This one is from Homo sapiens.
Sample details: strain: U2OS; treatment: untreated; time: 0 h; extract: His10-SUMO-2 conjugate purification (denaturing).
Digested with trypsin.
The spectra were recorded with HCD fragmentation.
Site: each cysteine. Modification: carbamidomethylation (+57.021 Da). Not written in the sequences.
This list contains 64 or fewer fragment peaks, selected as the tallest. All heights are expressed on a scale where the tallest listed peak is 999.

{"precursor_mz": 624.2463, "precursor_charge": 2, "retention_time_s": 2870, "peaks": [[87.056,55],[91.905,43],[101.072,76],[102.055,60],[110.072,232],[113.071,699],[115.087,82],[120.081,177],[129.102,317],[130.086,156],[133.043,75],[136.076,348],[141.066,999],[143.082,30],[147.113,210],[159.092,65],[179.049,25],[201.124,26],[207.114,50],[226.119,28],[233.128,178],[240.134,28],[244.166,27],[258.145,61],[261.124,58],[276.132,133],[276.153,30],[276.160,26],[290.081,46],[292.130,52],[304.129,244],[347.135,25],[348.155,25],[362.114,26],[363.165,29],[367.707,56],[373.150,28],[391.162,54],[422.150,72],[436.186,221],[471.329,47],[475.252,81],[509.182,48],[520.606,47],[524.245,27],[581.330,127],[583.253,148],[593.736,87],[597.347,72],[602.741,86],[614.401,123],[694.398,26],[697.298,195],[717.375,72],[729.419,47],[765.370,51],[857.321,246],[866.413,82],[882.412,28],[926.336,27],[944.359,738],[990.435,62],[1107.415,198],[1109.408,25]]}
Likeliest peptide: [Carbamyl]-PYSCNFCEK (confidence 0.99)
Error: +2.7 ppm | Matched intensity: 72% | Cleavages seen: 8 of 8 | Species: Homo sapiens | Observed mass: 1246.478 Da | Residues whose order the peaks leave open: none
Identified fragments: {"y1": 147.113, "y2": 276.153, "y3": 436.186, "y4": 583.253, "y4 2+": 292.130, "y5": 697.298, "y6": 857.321, "y7": 944.359, "y8": 1107.415, "b1": 141.066, "b2": 304.129, "b3": 391.162, "y1-H2O": 129.102, "y1-NH3": 130.086, "y2-H2O": 258.145, "b3-H2O": 373.150, "a1": 113.071, "a2": 276.132, "a3": 363.165, "internal CE": 290.081, "internal SCN": 362.114, "internal CNF": 422.150, "internal SCNF": 509.182, "Imm-N": 87.056, "Imm-E": 102.055, "Imm-F": 120.081, "Imm-C(cam)": 133.043, "Imm-Y": 136.076}